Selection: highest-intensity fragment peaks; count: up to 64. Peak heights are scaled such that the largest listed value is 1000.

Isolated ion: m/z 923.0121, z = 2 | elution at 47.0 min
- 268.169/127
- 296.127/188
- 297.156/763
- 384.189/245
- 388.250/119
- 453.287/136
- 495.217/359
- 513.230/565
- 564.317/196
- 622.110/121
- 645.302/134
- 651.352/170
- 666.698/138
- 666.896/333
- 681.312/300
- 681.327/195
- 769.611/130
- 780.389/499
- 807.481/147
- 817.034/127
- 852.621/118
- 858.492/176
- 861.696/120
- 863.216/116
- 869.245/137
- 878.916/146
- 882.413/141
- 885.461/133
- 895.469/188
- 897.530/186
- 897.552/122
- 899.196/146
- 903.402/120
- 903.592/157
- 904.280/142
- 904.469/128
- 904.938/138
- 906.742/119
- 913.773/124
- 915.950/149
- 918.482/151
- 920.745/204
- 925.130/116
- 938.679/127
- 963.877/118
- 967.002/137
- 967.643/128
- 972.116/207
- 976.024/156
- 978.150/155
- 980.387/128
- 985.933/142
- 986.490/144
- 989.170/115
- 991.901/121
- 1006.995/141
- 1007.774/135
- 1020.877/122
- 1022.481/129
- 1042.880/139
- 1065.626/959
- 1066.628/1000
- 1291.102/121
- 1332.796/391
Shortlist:
1) [Acetyl]-SSPAQPAVPAPLADLKIQ - 90%
Mods: acetylation on the N-terminus | Mass error: +2.9 ppm | Matched intensity: 47% | Bond coverage: 6 of 17 | Protein match: Aldehyde dehydrogenase 1A1 (Aldh1a1, P24549) | Precursor neutral mass: 1844.010 Da
Identified fragments: 388.250 (y3), 897.530 (y8), 1065.626 (y10), 1332.796 (y13), 666.896 (y13^2+), 858.492 (y17^2+), 513.230 (b5), 681.327 (b7), 780.389 (b8), 296.127 (b3-H2O), 495.217 (b5-H2O), 297.156 (internal PAQ), 384.189 (internal SPAQ), 564.317 (internal PAQPAV), 1066.628 (y10 isotope)

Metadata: The biological material was derived from Mus musculus. Sample details: material: liver; extract: endogenous peptide extract. The peptides under study were measured in the absence of a protease digestion step. The instrument was timsTOF HT.